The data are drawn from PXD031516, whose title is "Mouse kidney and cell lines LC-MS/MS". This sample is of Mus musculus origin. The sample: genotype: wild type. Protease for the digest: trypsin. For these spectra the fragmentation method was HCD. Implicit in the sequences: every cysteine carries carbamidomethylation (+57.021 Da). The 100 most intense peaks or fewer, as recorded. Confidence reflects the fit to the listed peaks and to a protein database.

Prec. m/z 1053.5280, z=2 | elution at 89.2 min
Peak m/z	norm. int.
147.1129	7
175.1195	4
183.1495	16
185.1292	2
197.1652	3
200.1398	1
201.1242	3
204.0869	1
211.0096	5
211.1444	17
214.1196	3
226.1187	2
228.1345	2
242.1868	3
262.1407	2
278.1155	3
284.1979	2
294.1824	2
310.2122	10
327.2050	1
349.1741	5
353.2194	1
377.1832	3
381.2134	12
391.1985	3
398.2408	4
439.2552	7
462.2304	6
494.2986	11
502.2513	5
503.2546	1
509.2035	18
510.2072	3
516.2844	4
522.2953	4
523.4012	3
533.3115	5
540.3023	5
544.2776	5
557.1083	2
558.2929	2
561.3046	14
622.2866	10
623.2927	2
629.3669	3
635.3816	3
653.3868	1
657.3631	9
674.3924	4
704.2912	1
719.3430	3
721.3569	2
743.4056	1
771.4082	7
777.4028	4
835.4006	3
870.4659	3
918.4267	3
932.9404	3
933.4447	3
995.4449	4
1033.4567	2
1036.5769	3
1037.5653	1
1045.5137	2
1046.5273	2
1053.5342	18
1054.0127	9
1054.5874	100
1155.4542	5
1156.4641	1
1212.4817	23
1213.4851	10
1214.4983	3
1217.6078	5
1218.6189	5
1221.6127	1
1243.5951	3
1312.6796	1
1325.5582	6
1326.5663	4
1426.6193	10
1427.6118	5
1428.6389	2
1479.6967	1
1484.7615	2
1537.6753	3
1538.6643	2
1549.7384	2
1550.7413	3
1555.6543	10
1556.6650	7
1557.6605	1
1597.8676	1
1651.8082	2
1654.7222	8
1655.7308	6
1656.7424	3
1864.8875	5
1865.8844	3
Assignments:
y1 147.1129
y2 262.1407
y3 349.1741
y4 509.2035
y5 622.2866
y6 721.3569
y7 835.4006
y8 995.4449
y9 1155.4542
y10 1212.4817
y11 1325.5582
y12 1426.6193
y13 1555.6543
y14 1654.7222
y16 1864.8875
y16^2 932.9404
b2 242.1868
b13 1484.7615
b14 1597.8676
int. PIV 310.2122
int. NVI 327.2050
int. PIVE 439.2552
int. PIVET 540.3023
int. PIVETL 653.3868
y4 M+1 510.2072
y5 M+1 623.2927
y16^2 M+1 933.4447
y9 M+1 1156.4641
y10 M+1 1213.4851
y10 M+2 1214.4983
y11 M+1 1326.5663
y12 M+1 1427.6118
y13 M+1 1556.6650
y13 M+2 1557.6605
y14 M+1 1655.7308
y14 M+2 1656.7424
y16 M+1 1865.8844
Top candidate: KLPIVETLGCCNVICSDK 0.99
Elemental formula: C88H152N24O29S3
Monoisotopic mass: 2105.0319 Da
Explained intensity: 36%
Backbone bonds with an ion: 15 of 17
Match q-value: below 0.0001